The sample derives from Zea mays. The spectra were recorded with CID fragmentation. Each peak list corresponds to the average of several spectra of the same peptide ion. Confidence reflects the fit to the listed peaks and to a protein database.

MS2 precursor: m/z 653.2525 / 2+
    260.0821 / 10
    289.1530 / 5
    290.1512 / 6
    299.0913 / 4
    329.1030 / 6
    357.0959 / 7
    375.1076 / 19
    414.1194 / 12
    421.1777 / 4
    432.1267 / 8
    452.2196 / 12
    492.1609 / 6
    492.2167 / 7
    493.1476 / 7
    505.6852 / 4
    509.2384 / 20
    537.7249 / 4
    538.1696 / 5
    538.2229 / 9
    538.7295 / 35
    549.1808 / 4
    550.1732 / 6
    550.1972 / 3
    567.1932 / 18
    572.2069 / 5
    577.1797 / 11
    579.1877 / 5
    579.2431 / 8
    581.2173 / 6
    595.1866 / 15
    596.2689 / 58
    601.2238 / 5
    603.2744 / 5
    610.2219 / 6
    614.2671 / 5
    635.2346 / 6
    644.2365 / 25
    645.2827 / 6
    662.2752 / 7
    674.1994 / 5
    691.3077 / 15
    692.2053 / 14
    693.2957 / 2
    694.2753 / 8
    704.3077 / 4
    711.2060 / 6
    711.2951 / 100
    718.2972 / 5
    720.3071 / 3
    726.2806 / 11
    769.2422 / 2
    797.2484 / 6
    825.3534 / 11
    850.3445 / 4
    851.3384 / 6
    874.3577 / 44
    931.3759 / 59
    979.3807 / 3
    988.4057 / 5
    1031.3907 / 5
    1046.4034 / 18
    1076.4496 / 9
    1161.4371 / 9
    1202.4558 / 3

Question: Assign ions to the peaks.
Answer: 260.0821: b3; 289.1530: y2; 357.0959: b4-H2O; 375.1076: b4; 414.1194: b5-H2O; 432.1267: b5; 452.2196: y3; 492.2167: y4-NH3; 509.2384: y4; 567.1932: a6; 572.2069: y10-H2O²⁺; 577.1797: b6-H2O; 579.2431: y5-NH3; 581.2173: y10²⁺; 595.1866: b6; 596.2689: y5; 601.2238: y11-NH3²⁺; 644.2365: precursor-H2O²⁺; 692.2053: b7-H2O; 693.2957: y6-H2O; 694.2753: y6-NH3; 711.2951: y6; 769.2422: a8; 797.2484: b8; 874.3577: y7; 931.3759: y8; 1046.4034: y9; 1161.4371: y10

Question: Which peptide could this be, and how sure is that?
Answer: SGN[Deamidated]DGYDSGYNR - almost certain, 99%

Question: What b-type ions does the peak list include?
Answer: b3, b4, b5, b6 and b8.

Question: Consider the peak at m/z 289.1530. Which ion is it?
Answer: The identity of the m/z 289.1530 peak is y2: the last 2 residues (NR), charge 1+.

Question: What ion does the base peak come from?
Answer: m/z 711.2951 corresponds to y6, i.e. the last 6 residues (DSGYNR), charge 1+.